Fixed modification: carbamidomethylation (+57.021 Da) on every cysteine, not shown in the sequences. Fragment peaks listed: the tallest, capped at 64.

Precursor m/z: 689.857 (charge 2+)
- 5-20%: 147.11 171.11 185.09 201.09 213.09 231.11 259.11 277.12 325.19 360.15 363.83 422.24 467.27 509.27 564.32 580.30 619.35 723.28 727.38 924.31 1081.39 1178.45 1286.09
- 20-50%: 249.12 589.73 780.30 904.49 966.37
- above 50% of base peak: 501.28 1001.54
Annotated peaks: 147.11 -> y1 +K | 509.27 -> y4 +AYQ | 904.49 -> y8 | 1001.54 -> y9 +P | 501.28 -> y9^2+ | 277.12 -> b2 +EF | 259.11 -> b2-H2O | 360.15 -> b3-H2O | 249.12 -> a2 | 325.19 -> internal PVQ
What it could be: {"EFTPPVQAAYQK": "99%"}
Modifications: none
Chemical formula: C64H95N15O19
Monoisotopic mass: 1377.6929 Da
Bonds covered: 5 of 11
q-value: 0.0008
Residues whose order the peaks leave open: E1-F2, P5-A8, A9-Q11

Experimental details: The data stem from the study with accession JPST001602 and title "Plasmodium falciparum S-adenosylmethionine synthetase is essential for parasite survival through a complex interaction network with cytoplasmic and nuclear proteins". Biotin labelling (50 µM); streptavidin bead enrichment; SP3 tryptic digestion; nanoLC on HSS-T3 C18 with a 40-min gradient; Orbitrap Exploris 480 positive-mode DDA Top10; label-free quantification in MaxQuant; three technical replicates. Sample conditions: organism: Plasmodium falciparum; strain: NF54; extract: streptavidin pull-down of biotinylated proteins; method: nanoLC-MS/MS Orbitrap Exploris 480 DDA positive mode. Protease: trypsin. Peptides were fragmented with HCD.